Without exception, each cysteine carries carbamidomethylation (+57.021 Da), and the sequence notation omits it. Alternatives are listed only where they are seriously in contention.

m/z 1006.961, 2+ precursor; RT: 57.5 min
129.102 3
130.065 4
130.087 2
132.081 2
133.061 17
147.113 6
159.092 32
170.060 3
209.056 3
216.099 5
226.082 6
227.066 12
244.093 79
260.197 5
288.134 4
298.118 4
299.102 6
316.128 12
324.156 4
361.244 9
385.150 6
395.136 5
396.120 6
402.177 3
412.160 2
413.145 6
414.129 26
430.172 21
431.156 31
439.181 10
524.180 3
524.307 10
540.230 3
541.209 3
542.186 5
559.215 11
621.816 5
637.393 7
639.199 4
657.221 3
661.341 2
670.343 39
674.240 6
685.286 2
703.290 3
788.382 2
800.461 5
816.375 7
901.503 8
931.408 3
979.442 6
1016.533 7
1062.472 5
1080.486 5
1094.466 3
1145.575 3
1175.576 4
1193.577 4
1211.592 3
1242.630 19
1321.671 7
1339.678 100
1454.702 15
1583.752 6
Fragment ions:
147.113 y1 +K
260.197 y2 +L
361.244 y3 +T
524.307 y4 +Y
637.393 y5 +L
800.461 y6 +Y
901.503 y7 +T
1016.533 y8 +D
1145.575 y9 +E
1242.630 y10 +P
621.816 y10²⁺
1339.678 y11 +P
670.343 y11²⁺
1454.702 y12 +D
1583.752 y13 +E
244.093 b2 +DQ
430.172 b3 +W
559.215 b4 +E
674.240 b5 +D
129.102 y1-H2O
130.087 y1-NH3
1321.671 y11-H2O
661.341 y11-H2O²⁺
226.082 b2-H2O
227.066 b2-NH3
412.160 b3-H2O
413.145 b3-NH3
541.209 b4-H2O
542.186 b4-NH3
657.221 b5-NH3
216.099 a2
402.177 a3
288.134 int(WE-CO)
298.118 int(WE-H2O)
316.128 int(WE)
324.156 int(PPE)
431.156 int(WED)
439.181 int(EDPP)
540.230 int(PPEDT)
703.290 int(PPEDTY)
159.092 imm. W
Candidate: DQWEDPPEDTYLYTLK (prob. 0.99)
PTMs: none; Theoretical neutral mass: 2011.9051 Da; Explained intensity: 80%; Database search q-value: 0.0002; Precursor neutral mass: 2011.907 Da; Order not shown by the fragments: D1-Q2

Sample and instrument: Digest: trypsin. The data were collected using HCD fragmentation.